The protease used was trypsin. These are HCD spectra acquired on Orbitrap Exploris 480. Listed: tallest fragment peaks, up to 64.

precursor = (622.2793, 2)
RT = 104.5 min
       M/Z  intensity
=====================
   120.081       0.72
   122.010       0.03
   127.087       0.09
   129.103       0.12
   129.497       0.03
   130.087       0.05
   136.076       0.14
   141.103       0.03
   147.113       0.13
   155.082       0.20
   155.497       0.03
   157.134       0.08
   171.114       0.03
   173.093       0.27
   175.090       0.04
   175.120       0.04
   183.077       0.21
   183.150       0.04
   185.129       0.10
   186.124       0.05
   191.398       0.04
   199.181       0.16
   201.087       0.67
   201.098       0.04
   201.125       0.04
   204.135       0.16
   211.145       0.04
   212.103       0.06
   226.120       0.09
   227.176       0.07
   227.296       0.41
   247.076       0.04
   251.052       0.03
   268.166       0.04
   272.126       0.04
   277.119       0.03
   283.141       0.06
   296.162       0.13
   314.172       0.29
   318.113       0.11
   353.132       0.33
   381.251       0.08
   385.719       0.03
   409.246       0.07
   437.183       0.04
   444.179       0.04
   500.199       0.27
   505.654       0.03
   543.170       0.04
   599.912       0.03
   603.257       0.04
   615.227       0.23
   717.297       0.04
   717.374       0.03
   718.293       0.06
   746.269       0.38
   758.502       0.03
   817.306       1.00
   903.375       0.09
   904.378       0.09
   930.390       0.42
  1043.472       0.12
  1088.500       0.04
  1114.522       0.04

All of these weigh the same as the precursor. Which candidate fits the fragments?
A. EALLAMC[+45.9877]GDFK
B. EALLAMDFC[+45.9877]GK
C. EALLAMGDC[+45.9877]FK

It is B, EALLAMDFC[+45.9877]GK. Matched b and y ions by option: 9 for A, 12 for B and 9 for C.

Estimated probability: 99%
Matched peaks: {"147.113": "y1 +K", "204.135": "y2 +G", "353.132": "y3 +C[+45.9877]", "500.199": "y4 +F", "615.227": "y5 +D", "746.269": "y6 +M", "817.306": "y7 +A", "930.390": "y8 +L", "1043.472": "y9 +L", "1114.522": "y10 +A", "201.087": "b2 +EA", "314.172": "b3 +L", "129.103": "y1-18", "130.087": "y1-17", "186.124": "y2-18", "183.077": "b2-18", "296.162": "b3-18", "409.246": "b4-18", "173.093": "a2", "157.134": "int. AL-28", "185.129": "int. AL", "199.181": "int. LL-28", "227.176": "int. LL", "247.076": "int. MD", "318.113": "int. AMD", "120.081": "Imm-F"}